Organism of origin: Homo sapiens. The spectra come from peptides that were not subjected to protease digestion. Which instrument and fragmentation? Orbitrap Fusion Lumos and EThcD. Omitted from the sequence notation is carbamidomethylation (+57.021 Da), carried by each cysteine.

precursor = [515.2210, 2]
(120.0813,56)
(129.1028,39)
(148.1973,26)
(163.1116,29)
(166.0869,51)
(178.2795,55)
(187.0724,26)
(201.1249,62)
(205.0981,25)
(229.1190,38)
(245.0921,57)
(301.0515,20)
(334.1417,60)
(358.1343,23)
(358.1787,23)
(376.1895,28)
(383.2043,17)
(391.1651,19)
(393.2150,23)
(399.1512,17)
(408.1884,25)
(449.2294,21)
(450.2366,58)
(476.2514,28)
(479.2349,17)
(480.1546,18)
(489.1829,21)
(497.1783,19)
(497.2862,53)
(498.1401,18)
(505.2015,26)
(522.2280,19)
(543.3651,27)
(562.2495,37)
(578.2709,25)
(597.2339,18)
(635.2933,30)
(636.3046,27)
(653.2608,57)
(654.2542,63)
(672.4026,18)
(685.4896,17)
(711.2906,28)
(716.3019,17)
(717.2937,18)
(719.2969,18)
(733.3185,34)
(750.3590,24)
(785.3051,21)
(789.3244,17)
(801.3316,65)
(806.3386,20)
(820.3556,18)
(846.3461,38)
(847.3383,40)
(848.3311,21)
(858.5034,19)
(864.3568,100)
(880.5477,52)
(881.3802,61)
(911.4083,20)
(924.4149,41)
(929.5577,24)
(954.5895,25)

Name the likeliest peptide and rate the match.
EVFGEGNMF
Conf.: 99%

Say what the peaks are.
120.0813 = imm(F); 166.0869 = y(1); 187.0724 = internal-GE; 201.1249 = a(2); 205.0981 = internal-FG; 229.1190 = b(2); 334.1417 = internal-FGE; 358.1343 = internal-GEGN; 358.1787 = b(3)-H2O; 376.1895 = b(3); 391.1651 = internal-FGEG; 393.2150 = c(3); 449.2294 = c(4)-H; 450.2366 = c(4); 562.2495 = b(5); 578.2709 = c(5)-H; 597.2339 = y(5); 635.2933 = c(6)-H; 636.3046 = c(6); 654.2542 = y(6); 716.3019 = b(7)-NH3; 733.3185 = b(7); 785.3051 = z(7); 801.3316 = y(7); 846.3461 = b(8)-H2O; 847.3383 = b(8)-NH3; 864.3568 = b(8); 881.3802 = c(8)